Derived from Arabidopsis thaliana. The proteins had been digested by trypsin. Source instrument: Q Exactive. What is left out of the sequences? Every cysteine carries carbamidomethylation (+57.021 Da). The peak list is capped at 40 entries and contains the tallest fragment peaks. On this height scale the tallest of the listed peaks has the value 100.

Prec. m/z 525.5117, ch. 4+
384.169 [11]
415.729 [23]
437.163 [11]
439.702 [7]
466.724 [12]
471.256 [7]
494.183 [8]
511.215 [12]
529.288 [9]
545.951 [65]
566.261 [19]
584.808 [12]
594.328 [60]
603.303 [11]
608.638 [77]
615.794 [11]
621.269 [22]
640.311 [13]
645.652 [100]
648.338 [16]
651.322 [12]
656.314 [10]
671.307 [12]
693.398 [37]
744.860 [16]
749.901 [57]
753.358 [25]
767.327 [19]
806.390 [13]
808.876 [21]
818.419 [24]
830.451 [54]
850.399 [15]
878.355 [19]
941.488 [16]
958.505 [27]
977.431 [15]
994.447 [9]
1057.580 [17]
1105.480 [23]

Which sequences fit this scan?
FQGMHGQQQVQHVFQTAK
Match confidence: 99%

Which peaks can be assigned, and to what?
{"y7++": 415.729, "y9++": 529.288, "y14+++": 545.951, "y10-NH3++": 584.808, "y5": 594.328, "y16+++": 608.638, "y11-H2O++": 648.338, "y17+++": 651.322, "y6": 693.398, "y13++": 749.901, "b13++": 753.358, "y14++": 818.419, "y7": 830.451, "y8-NH3": 941.488, "y8": 958.505, "y9": 1057.580}

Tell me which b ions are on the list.
b13.